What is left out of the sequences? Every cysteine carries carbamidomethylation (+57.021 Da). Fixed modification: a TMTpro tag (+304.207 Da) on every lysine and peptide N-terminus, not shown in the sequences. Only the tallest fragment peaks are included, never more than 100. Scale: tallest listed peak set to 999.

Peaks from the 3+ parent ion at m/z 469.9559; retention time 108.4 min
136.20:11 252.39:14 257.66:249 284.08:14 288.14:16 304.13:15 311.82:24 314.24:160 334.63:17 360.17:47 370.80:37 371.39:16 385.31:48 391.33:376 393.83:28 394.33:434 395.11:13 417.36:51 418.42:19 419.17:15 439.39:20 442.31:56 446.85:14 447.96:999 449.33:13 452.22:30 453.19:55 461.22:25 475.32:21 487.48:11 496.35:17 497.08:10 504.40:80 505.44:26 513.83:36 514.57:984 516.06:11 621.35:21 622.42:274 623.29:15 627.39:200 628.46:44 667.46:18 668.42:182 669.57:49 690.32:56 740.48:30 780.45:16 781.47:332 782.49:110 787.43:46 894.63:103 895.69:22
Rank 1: LSYILPLER (prob. 99%)
Bonds covered: 5 of 8
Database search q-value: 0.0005
Taxon: Mus musculus
Precursor neutral mass: 1406.846 Da
Fragment annotation: {"417.36": "y3", "257.66": "y4^2", "627.39": "y5", "314.24": "y5^2", "740.48": "y6", "370.80": "y6^2", "452.22": "y7^2", "668.42": "b3", "781.47": "b4", "391.33": "b4^2", "894.63": "b5", "447.96": "b5^2", "628.46": "y5 iso1", "669.57": "b3 iso1", "782.49": "b4 iso1", "895.69": "b5 iso1"}

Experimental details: Sampled organism(s): Mus musculus. Conditions of this sample: material: retina; mixed conditions: nine mouse strains at 4, 12 and 18 months, both sexes, plus pooled carrier channel. Proteolytic enzyme: trypsin. The fragmentation method was CID, and the measurements were made on Orbitrap Eclipse. Fragment tolerance: 0.5 m/z.